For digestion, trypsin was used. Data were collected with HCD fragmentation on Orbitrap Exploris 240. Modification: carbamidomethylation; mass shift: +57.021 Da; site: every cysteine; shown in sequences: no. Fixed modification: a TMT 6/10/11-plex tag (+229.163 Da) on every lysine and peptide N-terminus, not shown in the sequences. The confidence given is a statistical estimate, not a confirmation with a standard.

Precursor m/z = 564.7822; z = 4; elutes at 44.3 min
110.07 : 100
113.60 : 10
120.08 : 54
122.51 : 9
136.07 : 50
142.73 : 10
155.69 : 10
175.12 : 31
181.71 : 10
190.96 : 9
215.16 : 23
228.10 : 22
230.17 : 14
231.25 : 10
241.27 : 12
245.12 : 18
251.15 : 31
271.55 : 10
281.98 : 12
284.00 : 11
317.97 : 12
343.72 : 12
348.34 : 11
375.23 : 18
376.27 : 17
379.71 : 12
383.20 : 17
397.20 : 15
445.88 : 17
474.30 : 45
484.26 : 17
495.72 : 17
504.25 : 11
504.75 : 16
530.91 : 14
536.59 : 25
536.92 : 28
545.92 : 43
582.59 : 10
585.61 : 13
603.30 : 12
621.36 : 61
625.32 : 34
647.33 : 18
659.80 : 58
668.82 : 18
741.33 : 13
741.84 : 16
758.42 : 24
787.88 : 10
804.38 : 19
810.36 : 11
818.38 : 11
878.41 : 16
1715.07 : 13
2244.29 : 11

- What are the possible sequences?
  RDYEVDGRDYHFVISR (prob. 0.99)

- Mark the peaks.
  110.07 (imm(H)) | 621.36 (y5) | 659.80 (b9-NH3++) | 120.08 (imm(F)) | 136.07 (imm(Y)) | 474.30 (y4) | 545.92 (b11+++) | 625.32 (y10++) | 175.12 (y1) | 251.15 (b2++) | 758.42 (y6) | 245.12 (y2-NH3) | 375.23 (y3) | 647.33 (b3-NH3) | 484.26 (b2-NH3) | 445.88 (b9+++) | 878.41 (y14++) | 741.84 (b10-NH3++ M+1) | 397.20 (b4++) | 230.17 (whole tag) | 741.33 (b10-NH3++) | 379.71 (y6++) | 818.38 (b11++) | 504.25 (b6++) | 787.88 (y13-H2O++)

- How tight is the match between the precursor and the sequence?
  That is an error of -12.8 ppm, since the calculated m/z is 564.7894.

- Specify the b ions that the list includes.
  b2, b4, b6, b9 and b11.

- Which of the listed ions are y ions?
  y1, y3, y4, y5, y6, y10 and y14.